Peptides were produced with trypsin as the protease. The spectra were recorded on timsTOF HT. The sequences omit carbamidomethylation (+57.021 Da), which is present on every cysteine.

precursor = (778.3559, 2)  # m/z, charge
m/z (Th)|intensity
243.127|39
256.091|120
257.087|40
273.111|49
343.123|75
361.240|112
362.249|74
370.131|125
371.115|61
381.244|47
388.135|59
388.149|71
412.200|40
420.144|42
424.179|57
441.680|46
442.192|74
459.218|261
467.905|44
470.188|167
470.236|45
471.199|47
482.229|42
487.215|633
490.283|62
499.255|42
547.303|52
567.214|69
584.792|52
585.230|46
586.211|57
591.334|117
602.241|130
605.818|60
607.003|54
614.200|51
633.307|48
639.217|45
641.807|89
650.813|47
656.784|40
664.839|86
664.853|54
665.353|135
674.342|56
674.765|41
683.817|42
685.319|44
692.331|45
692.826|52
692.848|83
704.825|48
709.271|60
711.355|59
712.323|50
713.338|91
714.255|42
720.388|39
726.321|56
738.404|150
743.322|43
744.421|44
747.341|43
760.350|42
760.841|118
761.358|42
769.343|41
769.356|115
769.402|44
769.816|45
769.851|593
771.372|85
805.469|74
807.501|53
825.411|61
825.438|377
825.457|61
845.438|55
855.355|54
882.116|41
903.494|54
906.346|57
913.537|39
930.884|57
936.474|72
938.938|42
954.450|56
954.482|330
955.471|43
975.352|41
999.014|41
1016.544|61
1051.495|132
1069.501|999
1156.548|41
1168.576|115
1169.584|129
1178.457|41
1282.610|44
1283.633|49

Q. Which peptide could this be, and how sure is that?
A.
- DGTNVDESFTELTK - very high

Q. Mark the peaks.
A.
256.091 b3-H2O
361.240 y3
370.131 b4-H2O
371.115 b4-NH3
388.149 b4
459.218 a5
470.188 b5-NH3
487.215 b5
490.283 y4
584.792 y10^2
591.334 y5
602.241 b6
633.307 y11-NH3^2
641.807 y11^2
683.817 y12-NH3^2
692.331 y12^2
692.826 y12^2 isotope
712.323 y13-NH3^2
714.255 b7-NH3
720.388 y6-H2O
738.404 y6
769.356 prec-H2O^2
769.851 prec-NH3^2
825.438 y7
936.474 y8-H2O
954.482 y8
1051.495 y9-H2O
1069.501 y9
1168.576 y10
1169.584 y10 isotope
1178.457 b11-NH3
1282.610 y11

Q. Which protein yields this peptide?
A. GTP-binding protein (NEF87_004396, A0ABY6HXM2), residues 153 to 166.

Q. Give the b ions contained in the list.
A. b4, b5 and b6.